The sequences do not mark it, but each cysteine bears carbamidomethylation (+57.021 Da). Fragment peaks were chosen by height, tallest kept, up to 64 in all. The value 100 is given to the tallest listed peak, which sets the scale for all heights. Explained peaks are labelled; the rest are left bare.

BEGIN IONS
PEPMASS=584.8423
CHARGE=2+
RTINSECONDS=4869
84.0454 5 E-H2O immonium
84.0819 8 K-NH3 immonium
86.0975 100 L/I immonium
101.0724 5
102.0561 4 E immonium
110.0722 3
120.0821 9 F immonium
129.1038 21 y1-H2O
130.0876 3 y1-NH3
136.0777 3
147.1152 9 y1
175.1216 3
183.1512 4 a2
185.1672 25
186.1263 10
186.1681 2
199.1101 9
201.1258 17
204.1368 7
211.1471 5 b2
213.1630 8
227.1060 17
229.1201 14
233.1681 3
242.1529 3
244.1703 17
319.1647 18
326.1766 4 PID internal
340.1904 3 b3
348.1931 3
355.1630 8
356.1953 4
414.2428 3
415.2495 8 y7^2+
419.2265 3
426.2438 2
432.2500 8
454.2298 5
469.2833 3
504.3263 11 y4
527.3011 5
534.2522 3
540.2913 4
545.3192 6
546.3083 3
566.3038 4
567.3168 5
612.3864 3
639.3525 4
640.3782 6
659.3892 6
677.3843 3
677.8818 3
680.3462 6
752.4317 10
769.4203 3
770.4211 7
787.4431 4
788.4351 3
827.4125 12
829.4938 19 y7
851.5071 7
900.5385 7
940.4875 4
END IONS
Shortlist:
1. IPEPIDPLFK: unlikely, 30%

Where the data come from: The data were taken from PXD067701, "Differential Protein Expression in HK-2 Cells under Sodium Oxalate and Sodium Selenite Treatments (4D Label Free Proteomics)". Species: Homo sapiens. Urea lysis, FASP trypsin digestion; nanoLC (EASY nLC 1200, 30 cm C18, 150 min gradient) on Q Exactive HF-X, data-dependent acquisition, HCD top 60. Sample conditions: strain: HK-2; material: cells. The proteins were cleaved with trypsin. How were the ions fragmented? By HCD.